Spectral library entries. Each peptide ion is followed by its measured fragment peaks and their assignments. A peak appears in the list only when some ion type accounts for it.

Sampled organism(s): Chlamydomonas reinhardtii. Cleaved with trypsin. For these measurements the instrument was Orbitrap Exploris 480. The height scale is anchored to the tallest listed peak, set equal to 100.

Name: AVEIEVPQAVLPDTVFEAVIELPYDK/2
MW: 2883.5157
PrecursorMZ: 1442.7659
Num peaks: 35
396.2245 34 int. VPQA
413.2395 23 b4
425.2028 4 y3
471.2455 10 int. VEIE
509.3087 32 int. PQAVL
514.2872 9 a5
522.2563 48 y4
524.2710 9 b5-H2O
542.2827 72 b5
613.3568 10 a6
623.3409 3 b6-H2O
635.3409 15 y5
641.3513 47 b6
764.3832 14 y6
866.4614 3 b8
877.4682 13 y7
937.5003 14 b9
976.5366 5 y8
1036.5692 15 b10
1047.5728 6 y9
1122.5946 18 y20(2+)
1123.0968 40 y20(2+) 13C
1149.6531 11 b11
1323.6862 7 y11
1523.8015 5 y13
1735.8817 63 y15
1736.8840 80 y15 13C
1848.9655 27 y16
1849.9683 36 y16 13C
1948.0355 11 y17
1949.0369 16 y17 13C
2019.0721 6 y18
2020.0736 8 y18 13C
2244.1909 50 y20
2245.1880 100 y20 13C
Est. probability: 99%

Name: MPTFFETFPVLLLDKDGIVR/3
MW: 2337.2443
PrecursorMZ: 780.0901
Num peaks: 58
169.1341 13 int. PV-CO
171.1132 8 int. GI
175.1195 15 y1
181.0976 15 int. PT-H2O
197.1288 11 int. PV
199.1081 10 int. PT
201.1057 9 a2
221.1287 17 int. TF-CO
229.1010 8 b2
249.1236 12 int. TF
267.1496 7 int. FF-CO
277.1188 12 int. FE
295.1456 5 int. FF
310.2128 10 int. PVL
312.1375 7 b3-H2O
328.1659 10 int. PTF-H2O
330.1483 20 b3
344.2124 4 y6(2+)
346.1766 8 int. PTF
360.1564 10 int. FET-H2O
378.1650 9 int. FET
423.2971 5 int. PVLL
424.1876 4 int. FFE
444.2935 42 y4
449.2210 6 a4
458.2679 6 y8(2+)
477.2182 4 b4
493.2458 6 int. PTFF
514.8086 10 y9(2+)
525.2385 4 int. TFFE
559.3204 18 y5
571.3529 7 y10(2+)
622.2870 10 int. PTFFE
669.4117 51 y12(2+)
687.4163 38 y6
736.4092 25 y19(3+)
742.9473 19 y13(2+)
753.3266 5 b6
793.4703 19 y14(2+)
802.4432 52 y7
836.3663 8 b7-H2O
848.9835 5 y15-H2O(2+)
854.3758 7 b7
857.9916 19 y15(2+)
915.5269 56 y8
931.5257 33 y16(2+)
983.4336 11 b8-H2O
1001.4454 17 b8
1005.0607 19 y17(2+)
1028.6118 56 y9
1055.5853 17 y18(2+)
1104.1201 5 y19(2+)
1141.6964 42 y10
1197.5626 8 b10
1240.7653 12 y11
1337.8174 100 y12
1484.8834 12 y13
1585.9331 10 y14
Est. probability: 99%